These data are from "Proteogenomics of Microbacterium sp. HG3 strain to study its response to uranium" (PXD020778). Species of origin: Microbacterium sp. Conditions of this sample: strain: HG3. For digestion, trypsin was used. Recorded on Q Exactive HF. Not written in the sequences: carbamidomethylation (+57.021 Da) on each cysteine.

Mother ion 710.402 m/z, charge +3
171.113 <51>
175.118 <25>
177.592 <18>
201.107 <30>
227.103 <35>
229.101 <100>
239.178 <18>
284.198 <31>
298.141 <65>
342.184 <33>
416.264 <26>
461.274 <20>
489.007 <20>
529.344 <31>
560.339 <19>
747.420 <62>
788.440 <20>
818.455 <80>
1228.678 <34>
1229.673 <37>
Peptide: VAIYLPMIPEAIASMLAVAR
Match confidence: medium
Other candidates: VALYLPMIPEAIASMLAVAR [very low]
Assigned peaks for the leading candidate: 171.113 (b2); 175.118 (y1); 201.107 (int. PM-CO); 227.103 (int. PE); 229.101 (int. PM); 284.198 (b3); 298.141 (int. PEA); 342.184 (int. LPM); 416.264 (y4); 461.274 (int. AIYL); 529.344 (y5); 560.339 (b5); 747.420 (y7); 788.440 (b7); 818.455 (y8); 1228.678 (y12); 1229.673 (y12 isotope)